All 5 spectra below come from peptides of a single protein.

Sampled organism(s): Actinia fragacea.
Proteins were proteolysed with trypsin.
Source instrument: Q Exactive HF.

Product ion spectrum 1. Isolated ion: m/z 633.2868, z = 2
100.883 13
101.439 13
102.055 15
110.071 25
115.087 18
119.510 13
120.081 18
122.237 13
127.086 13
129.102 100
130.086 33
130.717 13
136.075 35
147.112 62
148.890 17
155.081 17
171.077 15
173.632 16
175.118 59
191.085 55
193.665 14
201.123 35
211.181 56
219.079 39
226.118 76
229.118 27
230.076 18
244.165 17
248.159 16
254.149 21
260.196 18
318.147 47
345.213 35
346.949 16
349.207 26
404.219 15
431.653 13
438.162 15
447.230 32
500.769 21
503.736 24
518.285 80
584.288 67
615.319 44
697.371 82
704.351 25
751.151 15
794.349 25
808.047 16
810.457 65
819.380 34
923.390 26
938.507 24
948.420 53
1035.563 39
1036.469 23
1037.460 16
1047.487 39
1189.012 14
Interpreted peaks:
- 147.112: y(1) +K
- 260.196: y(2) +L
- 704.351: y(6)
- 819.380: y(7) +D
- 948.420: y(8) +E
- 1047.487: y(9) +V
- 219.079: b(2) +M[Oxidation]A
- 318.147: b(3) +V
- 129.102: y(1)-H2O
- 130.086: y(1)-NH3
- 155.081: b(2)-CH4SO
- 254.149: b(3)-CH4SO
- 191.085: a(2)
- 102.055: imm. E
Plausible peptides:
1. M[Oxidation]AVEDESNNLK, probability 99%

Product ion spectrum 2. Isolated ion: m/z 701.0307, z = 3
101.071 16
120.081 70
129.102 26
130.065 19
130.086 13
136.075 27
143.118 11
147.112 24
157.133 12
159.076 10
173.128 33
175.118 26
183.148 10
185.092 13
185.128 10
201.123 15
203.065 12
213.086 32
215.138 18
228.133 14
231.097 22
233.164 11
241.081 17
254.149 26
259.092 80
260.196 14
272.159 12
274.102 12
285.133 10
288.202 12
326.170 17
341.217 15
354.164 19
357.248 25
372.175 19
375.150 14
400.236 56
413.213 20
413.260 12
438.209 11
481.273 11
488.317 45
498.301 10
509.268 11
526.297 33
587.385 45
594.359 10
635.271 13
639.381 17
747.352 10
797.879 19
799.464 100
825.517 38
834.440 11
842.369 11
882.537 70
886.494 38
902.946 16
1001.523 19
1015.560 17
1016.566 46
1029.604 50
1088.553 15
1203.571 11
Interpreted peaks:
- 175.118: y(1) +R
- 288.202: y(2) +L
- 488.317: y(4) +SL
- 587.385: y(5) +V
- 799.464: y(7) +PD
- 400.236: y(7)^2
- 886.494: y(8) +S
- 1001.523: y(9) +D
- 1088.553: y(10) +S
- 1203.571: y(11) +D
- 413.213: b(4)
- 526.297: b(5) +L
- 639.381: b(6) +I
- 509.268: b(5)-NH3
- 143.118: a(2)
- 498.301: a(5)
- 274.102: int SAD
- 341.217: int NLI
- 375.150: int TSAD
- 101.071: imm. Q
Plausible peptides:
1. IGQNLITSADSDSPDVSLLR, probability 99%

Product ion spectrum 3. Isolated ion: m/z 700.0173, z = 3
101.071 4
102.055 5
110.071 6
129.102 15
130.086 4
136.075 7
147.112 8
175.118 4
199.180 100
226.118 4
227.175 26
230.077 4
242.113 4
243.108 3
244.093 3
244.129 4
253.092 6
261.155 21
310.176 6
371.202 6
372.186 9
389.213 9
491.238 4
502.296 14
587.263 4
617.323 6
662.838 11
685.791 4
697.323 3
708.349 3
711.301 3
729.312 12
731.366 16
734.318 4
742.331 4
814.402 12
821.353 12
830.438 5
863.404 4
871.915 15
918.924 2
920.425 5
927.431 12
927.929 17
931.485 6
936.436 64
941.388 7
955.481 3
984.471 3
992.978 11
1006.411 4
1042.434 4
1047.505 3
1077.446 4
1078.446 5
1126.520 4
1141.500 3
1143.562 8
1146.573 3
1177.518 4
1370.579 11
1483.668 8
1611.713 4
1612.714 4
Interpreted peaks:
- 147.112: y(1) +K
- 261.155: y(2) +N
- 389.213: y(3) +Q
- 502.296: y(4) +I
- 617.323: y(5) +D
- 731.366: y(6) +N
- 830.438: y(7) +V
- 931.485: y(8) +T
- 1143.562: y(10) +PD
- 814.402: y(14)^2
- 871.915: y(15)^2 +D
- 936.436: y(16)^2 +E
- 992.978: y(17)^2 +I
- 227.175: b(2) +LI
- 955.481: b(8)
- 129.102: y(1)-H2O
- 130.086: y(1)-NH3
- 244.129: y(2)-NH3
- 371.202: y(3)-H2O
- 372.186: y(3)-NH3
- 863.404: y(15)-NH3^2
- 927.431: y(16)-H2O^2
- 927.929: y(16)-NH3^2
- 984.471: y(17)-NH3^2
- 199.180: a(2)
- 230.077: int DN
- 243.108: int QN
- 101.071: imm. Q
- 102.055: imm. E
Plausible peptides:
1. LIEDNVRDPDTVNDIQNK, probability 99%

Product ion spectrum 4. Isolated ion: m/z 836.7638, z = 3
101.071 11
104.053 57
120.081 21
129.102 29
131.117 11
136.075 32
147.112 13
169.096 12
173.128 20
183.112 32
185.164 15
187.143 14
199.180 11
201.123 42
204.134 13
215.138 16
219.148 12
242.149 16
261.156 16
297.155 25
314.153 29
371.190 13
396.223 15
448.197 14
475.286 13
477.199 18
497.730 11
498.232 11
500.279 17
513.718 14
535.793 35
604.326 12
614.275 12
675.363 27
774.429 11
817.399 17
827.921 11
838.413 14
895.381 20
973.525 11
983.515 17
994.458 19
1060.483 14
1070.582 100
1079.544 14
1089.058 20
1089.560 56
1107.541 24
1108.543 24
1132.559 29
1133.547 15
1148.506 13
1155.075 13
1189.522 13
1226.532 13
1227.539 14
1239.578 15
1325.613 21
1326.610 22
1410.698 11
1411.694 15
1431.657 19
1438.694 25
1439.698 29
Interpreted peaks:
- 147.112: y(1) +K
- 261.156: y(2) +N
- 475.286: y(4) +TL
- 604.326: y(5) +E
- 675.363: y(6) +A
- 774.429: y(7) +V
- 973.525: y(9) +AQ
- 1070.582: y(10) +P
- 535.793: y(10)^2
- 1089.058: y(20)^2
- 201.123: b(2) +VT
- 1226.532: b(11)
- 1325.613: b(12) +V
- 1438.694: b(13) +I
- 129.102: y(1)-H2O
- 183.112: b(2)-H2O
- 314.153: b(3)-H2O
- 173.128: a(2)
- 1410.698: a(13)
- 297.155: int PAQ
- 396.223: int PAQV
- 101.071: imm. Q
- 104.053: imm. M
- 1227.539: b(11) M+1
- 1326.610: b(12) M+1
- 1411.694: a(13) M+1
- 1439.698: b(13) M+1
Plausible peptides:
1. VTMPDGRPENEVIPAQVAETLNK, probability 99%

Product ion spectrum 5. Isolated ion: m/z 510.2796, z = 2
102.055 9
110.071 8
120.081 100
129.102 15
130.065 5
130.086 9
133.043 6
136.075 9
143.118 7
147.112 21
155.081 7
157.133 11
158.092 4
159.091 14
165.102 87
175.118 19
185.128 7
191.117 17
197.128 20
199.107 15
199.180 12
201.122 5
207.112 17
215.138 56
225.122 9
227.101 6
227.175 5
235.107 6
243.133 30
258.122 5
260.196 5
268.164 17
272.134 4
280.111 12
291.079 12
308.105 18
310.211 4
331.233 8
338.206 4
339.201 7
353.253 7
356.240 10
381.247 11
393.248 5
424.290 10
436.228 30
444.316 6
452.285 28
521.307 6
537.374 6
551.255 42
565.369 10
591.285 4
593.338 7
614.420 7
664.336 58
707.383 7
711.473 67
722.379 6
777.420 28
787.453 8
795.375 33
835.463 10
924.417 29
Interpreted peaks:
- 175.118: y(1) +R
- 436.228: y(3) +FN
- 551.255: y(4) +D
- 664.336: y(5) +L
- 777.420: y(6) +I
- 243.133: b(2) +EL
- 158.092: y(1)-NH3
- 272.134: y(2)-NH3
- 225.122: b(2)-H2O
- 338.206: b(3)-H2O
- 102.055: a(1)
- 215.138: a(2)
- 120.081: imm. F
Plausible peptides:
1. ELILDFNR, probability 99%

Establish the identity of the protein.
Nesprin-1-like (LOC116308019, A0A6P8J3K3, Actinia tenebrosa).